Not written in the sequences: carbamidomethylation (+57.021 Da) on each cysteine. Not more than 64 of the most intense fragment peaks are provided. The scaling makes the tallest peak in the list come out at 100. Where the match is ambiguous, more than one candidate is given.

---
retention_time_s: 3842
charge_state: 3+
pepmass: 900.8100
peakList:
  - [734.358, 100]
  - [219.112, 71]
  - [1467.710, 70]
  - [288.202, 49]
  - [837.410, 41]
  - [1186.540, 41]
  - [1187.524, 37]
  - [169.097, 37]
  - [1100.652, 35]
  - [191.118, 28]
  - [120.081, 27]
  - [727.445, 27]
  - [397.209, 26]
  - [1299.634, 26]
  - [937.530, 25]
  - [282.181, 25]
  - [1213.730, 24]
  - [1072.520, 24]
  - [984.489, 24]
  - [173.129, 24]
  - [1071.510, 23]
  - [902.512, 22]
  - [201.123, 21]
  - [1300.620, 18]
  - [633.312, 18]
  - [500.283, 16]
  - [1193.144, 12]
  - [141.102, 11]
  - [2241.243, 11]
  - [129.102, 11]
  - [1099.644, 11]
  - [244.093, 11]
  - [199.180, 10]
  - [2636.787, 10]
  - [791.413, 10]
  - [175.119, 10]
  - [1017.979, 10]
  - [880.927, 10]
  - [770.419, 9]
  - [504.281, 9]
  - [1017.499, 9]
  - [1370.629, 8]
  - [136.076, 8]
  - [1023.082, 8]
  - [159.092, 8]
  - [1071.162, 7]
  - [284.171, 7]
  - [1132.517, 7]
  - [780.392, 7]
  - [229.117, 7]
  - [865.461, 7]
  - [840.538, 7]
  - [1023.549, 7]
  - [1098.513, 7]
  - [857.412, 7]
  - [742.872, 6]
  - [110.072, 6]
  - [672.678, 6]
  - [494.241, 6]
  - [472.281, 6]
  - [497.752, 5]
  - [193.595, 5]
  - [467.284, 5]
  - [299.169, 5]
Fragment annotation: y1 +R at 175.119, y2 +L at 288.202, y4 +TD at 504.281, y5 +E at 633.312, y6 +F at 780.392, y7 +G at 837.410, y8 +F at 984.489, y9 +S at 1071.510, y10 +D at 1186.540, y11 +I at 1299.634, y13 +PA at 1467.710, y13 2+ at 734.358, b4 at 397.209, b8 at 902.512, int PA-CO at 141.102, int PA at 169.097, int AF-CO at 191.118, int ID-CO at 201.123, int AF at 219.112, int ID at 229.117, int IPA at 282.181, Imm-F at 120.081, Imm-Y at 136.076, y9 iso1 at 1072.520
Peptide call: (ac)-GSPLYTIKAFIPAIDSFGFETDLR [0.90]
PTMs: acetylation on the N-terminus | Chemical formula: C127H190N28O37 | Precursor error: +8.7 ppm | Protein match: 116 kDa U5 small nuclear ribonucleoprotein component (EFTUD2, Q15029) | Taxon: Homo sapiens | Measured neutral mass: 2699.408 Da

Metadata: The sample was prepared from Homo sapiens. Precursors were fragmented using HCD.